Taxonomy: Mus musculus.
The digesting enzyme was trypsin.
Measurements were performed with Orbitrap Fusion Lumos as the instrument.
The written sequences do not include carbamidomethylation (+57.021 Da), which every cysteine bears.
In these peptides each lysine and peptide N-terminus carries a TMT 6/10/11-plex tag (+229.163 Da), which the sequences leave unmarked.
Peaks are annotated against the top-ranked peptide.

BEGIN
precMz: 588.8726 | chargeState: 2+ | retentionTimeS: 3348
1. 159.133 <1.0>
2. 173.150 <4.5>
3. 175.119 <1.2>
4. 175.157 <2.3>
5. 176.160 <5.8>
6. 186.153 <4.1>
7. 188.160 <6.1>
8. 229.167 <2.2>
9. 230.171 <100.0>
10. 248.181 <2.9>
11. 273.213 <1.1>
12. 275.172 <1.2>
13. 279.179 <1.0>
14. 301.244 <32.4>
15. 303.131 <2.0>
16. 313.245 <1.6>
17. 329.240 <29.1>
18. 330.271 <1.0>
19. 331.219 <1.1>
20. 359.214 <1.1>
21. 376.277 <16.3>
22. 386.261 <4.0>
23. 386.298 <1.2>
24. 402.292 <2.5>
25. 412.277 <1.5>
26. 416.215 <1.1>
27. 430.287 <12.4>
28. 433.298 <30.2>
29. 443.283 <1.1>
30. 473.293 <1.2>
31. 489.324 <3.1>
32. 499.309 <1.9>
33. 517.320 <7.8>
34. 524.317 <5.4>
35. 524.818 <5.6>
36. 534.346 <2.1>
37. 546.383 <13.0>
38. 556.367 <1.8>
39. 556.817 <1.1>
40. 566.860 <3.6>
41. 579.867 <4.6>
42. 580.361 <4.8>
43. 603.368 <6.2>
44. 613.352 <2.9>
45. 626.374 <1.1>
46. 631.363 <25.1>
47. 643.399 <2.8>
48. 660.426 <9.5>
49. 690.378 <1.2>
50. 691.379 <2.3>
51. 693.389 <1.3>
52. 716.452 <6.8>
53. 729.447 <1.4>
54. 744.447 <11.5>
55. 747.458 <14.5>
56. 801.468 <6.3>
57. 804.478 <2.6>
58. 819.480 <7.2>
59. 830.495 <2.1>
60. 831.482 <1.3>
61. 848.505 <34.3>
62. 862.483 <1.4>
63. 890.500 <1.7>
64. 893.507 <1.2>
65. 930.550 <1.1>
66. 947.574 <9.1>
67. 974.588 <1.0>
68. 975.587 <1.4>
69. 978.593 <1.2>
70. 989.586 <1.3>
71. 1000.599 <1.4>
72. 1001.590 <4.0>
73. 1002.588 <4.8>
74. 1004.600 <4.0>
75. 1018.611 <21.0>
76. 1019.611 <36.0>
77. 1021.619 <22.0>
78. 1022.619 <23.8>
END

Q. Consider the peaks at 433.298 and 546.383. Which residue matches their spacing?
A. Gap: 113.085 | Match: leucine or isoleucine (L/I) | Residue mass: 113.084

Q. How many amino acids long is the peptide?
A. It contains 7 residues.

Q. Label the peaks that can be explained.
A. 230.17: tag ion; 301.24: a1; 303.13: internal TSN; 329.24: b1; 376.28: y1; 402.29: a2; 412.28: b2-H2O; 416.22: internal TSNL; 430.29: b2; 433.30: y2; 489.32: a3; 499.31: b3-H2O; 517.32: b3; 546.38: y3; 579.87: prec-H2O^2; 580.36: prec-NH3^2; 603.37: a4; 613.35: b4-H2O; 631.36: b4; 643.40: y4-NH3; 660.43: y4; 716.45: a5; 729.45: y5-H2O; 744.45: b5; 747.46: y5; 801.47: b6; 830.50: y6-H2O; 831.48: y6-NH3; 848.51: y6

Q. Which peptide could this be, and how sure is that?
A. VTSNLGK
Match probability: 0.99